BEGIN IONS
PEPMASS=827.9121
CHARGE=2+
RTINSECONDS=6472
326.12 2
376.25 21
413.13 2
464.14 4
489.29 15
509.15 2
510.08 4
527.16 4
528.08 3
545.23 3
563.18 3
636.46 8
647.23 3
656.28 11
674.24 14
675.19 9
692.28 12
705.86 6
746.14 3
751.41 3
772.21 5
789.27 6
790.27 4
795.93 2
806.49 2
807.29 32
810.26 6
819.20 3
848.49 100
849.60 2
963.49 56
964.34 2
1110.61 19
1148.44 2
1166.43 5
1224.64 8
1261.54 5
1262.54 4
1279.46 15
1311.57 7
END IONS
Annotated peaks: 848.49 = y5 | 963.49 = y6 | 807.29 = b7 | 376.25 = y1 | 1110.61 = y7 | 1279.46 = b11 | 489.29 = y2 | 674.24 = b6-H2O | 692.28 = b6 | 656.28 = y9^2 | 1224.64 = y8 | 636.46 = y3 | 1311.57 = y9 | 789.27 = b7-H2O | 705.86 = y10^2 | 1166.43 = b10 | 1261.54 = b11-H2O | 527.16 = b5-H2O | 751.41 = y4 | 545.23 = b5 | 964.34 = y6 isotope | 413.13 = b4-H2O | 849.60 = y5 isotope | 1148.44 = b10-H2O | 326.12 = b3-H2O
Shortlist:
- EDVSNFDPDFIK(+229.16), probability 99%
Modified residues: a TMT 6/10/11-plex tag on K12
Error: +0.4 ppm
Explained intensity: 86%
Cleavages seen: 10 of 11
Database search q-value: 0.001
Protein match: Protein kinase C eta type (PRKCH, P24723)

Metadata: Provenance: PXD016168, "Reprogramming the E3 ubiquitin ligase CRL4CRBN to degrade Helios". The analysed material came from Homo sapiens. Recorded for this sample: run type: fraction series; strain: Jurkat; material: cells; health: T-cell acute lymphoblastic leukemia cell line; time: 4 hours; tmt channels: vehicle (DMSO) x3, ALV1 1 µM, ALV2 1 µM; fraction: 6. The protein sample was treated with trypsin for digestion. Setup: Orbitrap Fusion Lumos, CID. Fragment m/z values are accurate only to about 0.5.